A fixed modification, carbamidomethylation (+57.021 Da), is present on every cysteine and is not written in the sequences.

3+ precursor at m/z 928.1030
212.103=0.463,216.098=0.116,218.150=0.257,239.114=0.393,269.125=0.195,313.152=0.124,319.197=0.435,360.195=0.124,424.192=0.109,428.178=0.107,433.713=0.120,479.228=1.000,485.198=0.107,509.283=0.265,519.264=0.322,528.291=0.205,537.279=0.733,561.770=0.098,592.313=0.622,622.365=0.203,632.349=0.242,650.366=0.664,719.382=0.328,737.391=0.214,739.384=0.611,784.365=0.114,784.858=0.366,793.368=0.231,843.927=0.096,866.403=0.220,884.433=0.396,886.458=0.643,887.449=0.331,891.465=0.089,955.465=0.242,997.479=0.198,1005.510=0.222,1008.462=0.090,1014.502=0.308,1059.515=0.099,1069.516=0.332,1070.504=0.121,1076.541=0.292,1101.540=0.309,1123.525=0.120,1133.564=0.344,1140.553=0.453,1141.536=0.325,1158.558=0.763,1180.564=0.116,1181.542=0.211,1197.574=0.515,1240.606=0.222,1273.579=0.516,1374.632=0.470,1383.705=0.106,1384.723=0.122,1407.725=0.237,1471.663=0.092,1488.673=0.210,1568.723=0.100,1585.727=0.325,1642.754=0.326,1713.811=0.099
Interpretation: HTGAGILSM[Oxidation]ANAGPNTN[Deamidated]GSQFFLCTAK - 0.98
PTMs: oxidation on M9 and deamidation on N17
Chemical formula: C118H184N34O40S2
Explained intensity: 90%
Backbone bonds with an ion: 22 of 26
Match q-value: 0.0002
Residues whose order the peaks leave open: H1-T2, G3-G5, A26-K27
Annotated peaks: [(212.103, "int PN"), (216.098, "int NT"), (218.150, "y2"), (239.114, "b2"), (269.125, "int GPN"), (313.152, "int PNT"), (319.197, "y3"), (360.195, "b8-H2O^2"), (424.192, "b5"), (428.178, "int PNTN[Deamidated]"), (433.713, "b9-H2O^2"), (479.228, "y4"), (485.198, "int PNTN[Deamidated]G"), (509.283, "a6"), (519.264, "b6-H2O"), (537.279, "b6"), (561.770, "b12-H2O^2"), (592.313, "y5"), (622.365, "a7"), (632.349, "b7-H2O"), (650.366, "b7"), (719.382, "b8-H2O"), (737.391, "b8"), (739.384, "y6"), (784.365, "y14-H2O^2"), (784.858, "y14-NH3^2"), (793.368, "y14^2"), (866.403, "b9-H2O"), (884.433, "b9"), (886.458, "y7"), (891.465, "b10-CH4SO"), (955.465, "b10"), (997.479, "y8-NH3"), (1005.510, "b11-CH4SO"), (1014.502, "y8"), (1069.516, "b11"), (1076.541, "b12-CH4SO"), (1101.540, "y9"), (1123.525, "y21^2"), (1133.564, "b13-CH4SO"), (1140.553, "b12"), (1141.536, "y10-NH3"), (1158.558, "y10"), (1180.564, "b13-NH3"), (1197.574, "b13"), (1273.579, "y11"), (1374.632, "y12"), (1471.663, "y13-NH3"), (1488.673, "y13"), (1568.723, "y14-NH3"), (1585.727, "y14"), (1642.754, "y15"), (1713.811, "y16")]

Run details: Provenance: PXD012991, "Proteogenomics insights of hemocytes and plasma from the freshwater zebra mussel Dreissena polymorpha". Material from Dreissena polymorpha was analysed. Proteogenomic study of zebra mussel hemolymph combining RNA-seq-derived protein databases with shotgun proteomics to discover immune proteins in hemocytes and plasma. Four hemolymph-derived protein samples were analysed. Digestion of the proteins employed trypsin. Note that the instrument was Q Exactive.